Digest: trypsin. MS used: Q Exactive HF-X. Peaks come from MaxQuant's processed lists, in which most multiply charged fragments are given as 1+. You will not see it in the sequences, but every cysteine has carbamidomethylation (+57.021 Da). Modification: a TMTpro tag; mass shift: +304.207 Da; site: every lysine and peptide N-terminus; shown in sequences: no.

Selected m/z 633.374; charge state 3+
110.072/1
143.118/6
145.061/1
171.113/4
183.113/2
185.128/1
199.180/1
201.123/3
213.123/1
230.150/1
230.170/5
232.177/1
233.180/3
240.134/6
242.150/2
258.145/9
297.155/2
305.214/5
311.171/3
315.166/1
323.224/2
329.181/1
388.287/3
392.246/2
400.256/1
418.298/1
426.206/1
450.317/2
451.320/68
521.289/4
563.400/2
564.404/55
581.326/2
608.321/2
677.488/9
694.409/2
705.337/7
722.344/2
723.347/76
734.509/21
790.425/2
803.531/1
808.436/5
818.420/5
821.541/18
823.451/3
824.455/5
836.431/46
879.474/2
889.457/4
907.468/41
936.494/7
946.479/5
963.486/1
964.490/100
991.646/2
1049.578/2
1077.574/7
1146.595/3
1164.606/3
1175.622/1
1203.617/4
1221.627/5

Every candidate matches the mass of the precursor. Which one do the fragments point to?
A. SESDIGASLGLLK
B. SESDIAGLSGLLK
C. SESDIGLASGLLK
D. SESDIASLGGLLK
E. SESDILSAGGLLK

B - SESDIAGLSGLLK.

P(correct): 99%
Interpreted peaks:
451.320 y1
564.404 y2
677.488 y3
734.509 y4
821.541 y5
991.646 y7
392.246 b1
521.289 b2
608.321 b3
723.347 b4
836.431 b5
907.468 b6
964.490 b7
1077.574 b8
1164.606 b9
1221.627 b10
803.531 y5-18
705.337 b4-18
818.420 b5-18
889.457 b6-18
946.479 b7-18
1146.595 b9-18
1203.617 b10-18
808.436 a5
879.474 a6
936.494 a7
1049.578 a8
143.118 GL-28 internal
145.061 SG internal
171.113 GL internal
183.113 LS-18 internal
185.128 IA internal
201.123 LS internal
240.134 GLS-18 internal
242.150 IAG internal
258.145 GLS internal
315.166 GLSG internal
329.181 AGLS internal
305.214 tag ion